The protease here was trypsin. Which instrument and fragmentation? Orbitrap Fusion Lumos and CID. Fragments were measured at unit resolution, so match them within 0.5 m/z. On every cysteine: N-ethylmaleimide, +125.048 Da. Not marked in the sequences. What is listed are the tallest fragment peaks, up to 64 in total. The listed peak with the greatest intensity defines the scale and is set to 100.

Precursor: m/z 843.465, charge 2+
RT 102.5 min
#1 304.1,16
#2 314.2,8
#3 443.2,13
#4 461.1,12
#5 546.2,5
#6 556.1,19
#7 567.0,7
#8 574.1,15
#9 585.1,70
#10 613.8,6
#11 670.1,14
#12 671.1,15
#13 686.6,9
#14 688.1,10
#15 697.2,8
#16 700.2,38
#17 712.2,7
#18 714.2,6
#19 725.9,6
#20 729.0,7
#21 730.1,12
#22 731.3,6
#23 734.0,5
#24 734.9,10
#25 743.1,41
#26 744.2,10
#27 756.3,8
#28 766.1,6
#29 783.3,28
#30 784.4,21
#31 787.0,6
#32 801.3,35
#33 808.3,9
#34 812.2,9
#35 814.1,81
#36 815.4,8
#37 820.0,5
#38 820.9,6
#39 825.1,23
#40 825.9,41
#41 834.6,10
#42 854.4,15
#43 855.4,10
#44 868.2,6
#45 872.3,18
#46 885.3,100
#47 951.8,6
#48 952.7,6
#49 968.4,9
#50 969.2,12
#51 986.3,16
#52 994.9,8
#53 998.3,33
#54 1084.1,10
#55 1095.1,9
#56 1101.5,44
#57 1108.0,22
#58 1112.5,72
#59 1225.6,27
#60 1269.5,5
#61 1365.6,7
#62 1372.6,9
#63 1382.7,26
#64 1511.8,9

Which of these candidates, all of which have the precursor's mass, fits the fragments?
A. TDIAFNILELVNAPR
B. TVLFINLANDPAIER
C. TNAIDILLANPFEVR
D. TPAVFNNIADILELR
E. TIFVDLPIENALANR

Candidate B.

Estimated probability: 0.99
Marked peaks:
y2 +ER	304.1
y5 +PAI	585.1
y6 +D	700.2
y7 +N	814.1
y8 +A	885.3
y9 +L	998.3
y10 +N	1112.5
y11 +I	1225.6
y12 +F	1372.6
y12^2+	686.6
y13^2+ +L	743.1
b3 +TVL	314.2
b4 +F	461.1
b5 +I	574.1
b6 +N	688.1
b7 +L	801.3
b8 +A	872.3
b9 +N	986.3
b10 +D	1101.5
b12 +PA	1269.5
b13 +I	1382.7
b14 +E	1511.8
y8-17	868.2
b5-18	556.1
b6-18	670.1
b6-17	671.1
b7-18	783.3
b8-18	854.4
b9-18	968.4
b9-17	969.2
b13-17	1365.6
a5	546.2
b4-18 or y8^2+	443.2
p-18^2+	834.6